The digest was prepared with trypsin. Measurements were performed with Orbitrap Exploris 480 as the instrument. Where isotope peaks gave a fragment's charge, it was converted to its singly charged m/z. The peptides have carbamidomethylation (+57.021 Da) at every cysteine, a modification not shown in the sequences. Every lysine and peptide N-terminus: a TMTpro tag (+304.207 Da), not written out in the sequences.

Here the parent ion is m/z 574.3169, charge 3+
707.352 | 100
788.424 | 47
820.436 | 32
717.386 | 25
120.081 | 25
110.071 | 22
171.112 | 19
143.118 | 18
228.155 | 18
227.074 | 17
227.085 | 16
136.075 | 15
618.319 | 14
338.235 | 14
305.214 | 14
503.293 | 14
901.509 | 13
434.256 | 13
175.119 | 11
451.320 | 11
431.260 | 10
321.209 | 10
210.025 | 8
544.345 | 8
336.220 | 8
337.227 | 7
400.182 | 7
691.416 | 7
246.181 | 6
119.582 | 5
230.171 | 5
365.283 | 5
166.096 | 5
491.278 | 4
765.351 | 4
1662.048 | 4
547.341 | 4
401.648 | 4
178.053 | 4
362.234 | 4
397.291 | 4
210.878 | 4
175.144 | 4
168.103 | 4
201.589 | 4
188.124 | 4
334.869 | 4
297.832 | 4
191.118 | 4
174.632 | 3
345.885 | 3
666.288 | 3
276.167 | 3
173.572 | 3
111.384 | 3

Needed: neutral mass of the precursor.
1719.929 Da, obtained as 3 × (m/z − 1.00728).

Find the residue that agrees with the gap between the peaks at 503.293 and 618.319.
The gap equals 115.026 and corresponds to aspartate (D), which has a residue mass of 115.027.

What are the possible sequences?
GETDIIAVDNLTR (almost certain)

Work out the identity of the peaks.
[(175.119, "y1"), (276.167, "y2"), (503.293, "y4"), (618.319, "y5"), (717.386, "y6"), (788.424, "y7"), (901.509, "y8"), (362.234, "b1"), (491.278, "b2"), (707.352, "b4"), (820.436, "b5"), (143.118, "int(AV-CO)"), (171.112, "int(AV)"), (400.182, "int(AVDN)"), (305.214, "tag ion")]